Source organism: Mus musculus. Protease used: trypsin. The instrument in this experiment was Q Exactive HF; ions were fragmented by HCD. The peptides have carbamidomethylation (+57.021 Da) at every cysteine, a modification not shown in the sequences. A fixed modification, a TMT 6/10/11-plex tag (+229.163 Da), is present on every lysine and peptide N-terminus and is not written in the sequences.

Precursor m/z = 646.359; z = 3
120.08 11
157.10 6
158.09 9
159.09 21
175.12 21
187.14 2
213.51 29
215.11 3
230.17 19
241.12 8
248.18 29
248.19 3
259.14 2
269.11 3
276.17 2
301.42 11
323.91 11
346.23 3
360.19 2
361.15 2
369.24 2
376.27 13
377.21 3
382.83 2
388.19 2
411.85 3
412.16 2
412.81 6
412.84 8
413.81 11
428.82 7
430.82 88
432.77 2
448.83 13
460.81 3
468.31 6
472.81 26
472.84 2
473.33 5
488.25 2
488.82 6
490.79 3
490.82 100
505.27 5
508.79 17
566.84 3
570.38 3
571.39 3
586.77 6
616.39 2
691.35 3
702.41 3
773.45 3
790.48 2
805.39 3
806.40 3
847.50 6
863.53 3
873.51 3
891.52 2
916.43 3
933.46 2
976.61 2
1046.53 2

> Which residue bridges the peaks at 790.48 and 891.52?
The gap is 101.04, which matches threonine (T), residue mass 101.05.

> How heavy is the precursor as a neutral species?
1936.055 Da, i.e. (m/z − 1.00728) × 3.

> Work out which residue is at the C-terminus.
R (arginine).

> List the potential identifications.
RVFSATLQNWQTTR - 99%

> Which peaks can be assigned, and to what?
175.12  y1
159.09  imm(W)
230.17  cleaved tag
120.08  imm(F)
158.09  y1-NH3
468.31  b2-NH3
505.27  y4
702.41  b4-NH3
806.40  y6+i
805.39  y6
691.35  y5
566.84  b8^2
863.53  a6
916.43  y7-NH3
377.21  y3
873.51  b6-H2O
773.45  b5-NH3
891.52  b6
259.14  y2-NH3
933.46  y7
276.17  y2
488.25  y4-NH3
790.48  b5
1046.53  y8
360.19  y3-NH3